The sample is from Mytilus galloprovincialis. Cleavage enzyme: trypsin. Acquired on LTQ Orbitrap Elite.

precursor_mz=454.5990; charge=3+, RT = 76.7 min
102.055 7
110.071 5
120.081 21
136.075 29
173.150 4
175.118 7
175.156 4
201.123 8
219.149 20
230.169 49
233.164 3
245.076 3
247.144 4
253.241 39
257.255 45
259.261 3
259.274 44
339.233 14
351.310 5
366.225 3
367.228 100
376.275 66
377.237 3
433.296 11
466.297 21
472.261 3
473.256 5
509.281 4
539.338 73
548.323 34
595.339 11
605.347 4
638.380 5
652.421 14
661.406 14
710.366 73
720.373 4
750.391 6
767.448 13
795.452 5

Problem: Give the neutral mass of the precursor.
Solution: Mass (neutral) 1360.775 Da, computed as (m/z − 1.00728) × 3.

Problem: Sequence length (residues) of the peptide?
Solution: Residue count: 7.

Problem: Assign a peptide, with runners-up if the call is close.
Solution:
1. (tmt)-HVEDLYK(tmt), probability 0.99

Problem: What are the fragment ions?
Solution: 102.06 is imm. E, 110.07 is imm. H, 136.08 is imm. Y, 230.17 is tag ion, 245.08 is internal ED, 339.23 is a1, 367.23 is b1, 376.28 is y1, 466.30 is b2, 539.34 is y2, 595.34 is b3, 652.42 is y3, 710.37 is b4, 767.45 is y4

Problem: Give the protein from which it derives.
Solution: CLIC N-terminal domain-containing protein (MGAL_10B092320A, A0A8B6C045), residues 133 to 139 (shared; other genes: 1).

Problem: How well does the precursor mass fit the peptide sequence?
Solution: theoretical_mz=454.5992; error=-0.3 ppm.